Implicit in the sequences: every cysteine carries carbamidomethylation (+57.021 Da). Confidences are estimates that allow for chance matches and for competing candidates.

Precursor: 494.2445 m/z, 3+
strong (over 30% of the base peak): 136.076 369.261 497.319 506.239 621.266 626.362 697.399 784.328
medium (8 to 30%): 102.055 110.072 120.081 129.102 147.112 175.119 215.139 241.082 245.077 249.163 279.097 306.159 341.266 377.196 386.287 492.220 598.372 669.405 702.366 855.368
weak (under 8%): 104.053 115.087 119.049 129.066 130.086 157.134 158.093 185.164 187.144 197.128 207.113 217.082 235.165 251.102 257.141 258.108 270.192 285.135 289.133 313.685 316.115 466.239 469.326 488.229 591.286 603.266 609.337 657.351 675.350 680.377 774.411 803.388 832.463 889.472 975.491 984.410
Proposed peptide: RLVQEAYDEAMR
Confidence in the match: 99%
Mods: none
Chemical formula: C62H101N19O21S
Calculated mass: 1479.7140 Da
Mass error: -1.6 ppm
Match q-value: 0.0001
Precursor neutral mass: 1479.712 Da
Residues whose order the peaks leave open: R1-L2
Assignments:
136.076  Y immonium
626.362  b5
621.266  y5
784.328  y6
697.399  b6
506.239  y4
497.319  b4
369.261  b3
175.119  y1
377.196  y3
102.055  E immonium
669.405  a6
855.368  y7
249.163  b4 2+
279.097  internal YD
306.159  y2
341.266  a3
245.077  internal DE
270.192  b2
158.093  y1-NH3
488.229  y4-H2O
680.377  b6-NH3
984.410  y8
609.337  b5-NH3
289.133  y2-NH3
313.685  b5 2+
316.115  internal DEA
217.082  internal DE-CO
104.053  M immonium
469.326  a4
251.102  internal YD-CO
258.108  internal QE
975.491  b8

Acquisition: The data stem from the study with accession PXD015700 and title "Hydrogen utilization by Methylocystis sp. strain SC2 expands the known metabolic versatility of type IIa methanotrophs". The sample originates from Methylocystis hydrogenophila. Experimental condition: strain: SC2; material: cells. Enzyme used for proteolysis: trypsin. The instrument used was Q Exactive.